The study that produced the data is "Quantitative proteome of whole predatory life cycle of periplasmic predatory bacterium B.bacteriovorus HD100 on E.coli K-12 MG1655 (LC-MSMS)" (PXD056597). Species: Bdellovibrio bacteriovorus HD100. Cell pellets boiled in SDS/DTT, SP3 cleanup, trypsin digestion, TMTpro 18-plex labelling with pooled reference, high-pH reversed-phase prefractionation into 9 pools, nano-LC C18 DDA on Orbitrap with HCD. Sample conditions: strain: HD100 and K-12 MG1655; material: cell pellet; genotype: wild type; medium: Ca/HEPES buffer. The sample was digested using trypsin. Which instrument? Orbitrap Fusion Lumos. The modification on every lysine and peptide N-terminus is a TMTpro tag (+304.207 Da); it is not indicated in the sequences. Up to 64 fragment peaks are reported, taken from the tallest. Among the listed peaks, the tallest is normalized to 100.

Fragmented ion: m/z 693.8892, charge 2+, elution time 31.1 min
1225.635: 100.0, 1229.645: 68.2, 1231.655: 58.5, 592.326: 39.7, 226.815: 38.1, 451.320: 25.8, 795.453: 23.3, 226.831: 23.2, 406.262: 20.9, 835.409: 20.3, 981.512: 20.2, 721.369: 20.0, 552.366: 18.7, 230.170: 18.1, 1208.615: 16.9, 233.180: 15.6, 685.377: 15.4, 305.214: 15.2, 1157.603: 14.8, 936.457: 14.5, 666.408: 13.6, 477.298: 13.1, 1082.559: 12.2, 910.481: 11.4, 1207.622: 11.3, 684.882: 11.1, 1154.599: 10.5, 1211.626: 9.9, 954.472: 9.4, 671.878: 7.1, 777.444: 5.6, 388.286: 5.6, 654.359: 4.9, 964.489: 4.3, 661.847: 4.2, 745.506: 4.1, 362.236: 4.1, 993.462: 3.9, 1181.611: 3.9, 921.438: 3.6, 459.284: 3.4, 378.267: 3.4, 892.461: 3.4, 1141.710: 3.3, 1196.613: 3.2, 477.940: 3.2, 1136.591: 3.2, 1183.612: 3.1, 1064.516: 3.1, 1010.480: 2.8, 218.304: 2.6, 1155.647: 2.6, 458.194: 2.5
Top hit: TADENTK
Probability correct: 99%
Modified residues: only the fixed ones
Theoretical neutral mass: 1385.7648 Da
Share of listed intensity explained: 39%
Backbone bonds with an ion: 6 of 6
Precursor neutral mass: 1385.764 Da
Matched peaks: 451.320 [y1] | 552.366 [y2] | 666.408 [y3] | 795.453 [y4] | 910.481 [y5] | 981.512 [y6] | 406.262 [b1] | 477.298 [b2] | 592.326 [b3] | 721.369 [b4] | 835.409 [b5] | 936.457 [b6] | 777.444 [y4-H2O] | 892.461 [y5-H2O] | 964.489 [y6-NH3] | 459.284 [b2-H2O] | 378.267 [a1] | 684.882 [precursor-H2O++] | 685.377 [precursor-NH3++] | 305.214 [whole tag]